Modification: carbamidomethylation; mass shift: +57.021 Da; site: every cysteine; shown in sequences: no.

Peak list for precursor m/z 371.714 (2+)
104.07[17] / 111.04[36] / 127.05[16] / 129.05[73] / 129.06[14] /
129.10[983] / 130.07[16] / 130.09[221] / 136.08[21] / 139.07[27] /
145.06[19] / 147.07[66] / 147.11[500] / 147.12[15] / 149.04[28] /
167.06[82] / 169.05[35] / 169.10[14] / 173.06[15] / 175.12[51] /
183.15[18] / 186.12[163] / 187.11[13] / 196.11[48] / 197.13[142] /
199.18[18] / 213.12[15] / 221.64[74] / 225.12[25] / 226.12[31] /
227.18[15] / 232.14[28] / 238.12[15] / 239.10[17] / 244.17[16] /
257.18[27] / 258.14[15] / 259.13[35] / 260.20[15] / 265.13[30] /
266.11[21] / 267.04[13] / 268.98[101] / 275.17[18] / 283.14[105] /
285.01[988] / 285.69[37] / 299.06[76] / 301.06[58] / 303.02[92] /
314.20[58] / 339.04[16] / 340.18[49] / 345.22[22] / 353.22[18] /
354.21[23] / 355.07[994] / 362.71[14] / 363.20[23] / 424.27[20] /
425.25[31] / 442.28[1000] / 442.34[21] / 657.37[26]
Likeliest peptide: DGKPLGR [very high, 99%]
PTMs: none
Chemical formula: C31H55N11O10
Monoisotopic mass: 741.4133 Da
Precursor neutral mass: 741.413 Da
Peaks accounted for: 145.06 = a2 | 173.06 = b2 | 175.12 = y1 | 221.64 = y4²⁺ | 232.14 = y2 | 283.14 = b3-H2O | 285.69 = y5²⁺ | 314.20 = y6²⁺ | 345.22 = y3 | 362.71 = precursor-H2O²⁺ | 363.20 = precursor-NH3²⁺ | 424.27 = y4-H2O | 425.25 = y4-NH3 | 442.28 = y4

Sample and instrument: The sample was obtained from Marchantia polymorpha. Conditions of this sample: run type: fraction series; material: thallus with rhizoids; pooled conditions: Tak-1, Tak-2, Mpfer-1, Mpmri-1; extract: strong cation exchange fractionation; fraction: SCX fraction 6. Proteolysis was carried out with trypsin. How were the spectra acquired? On Q Exactive Plus, using HCD.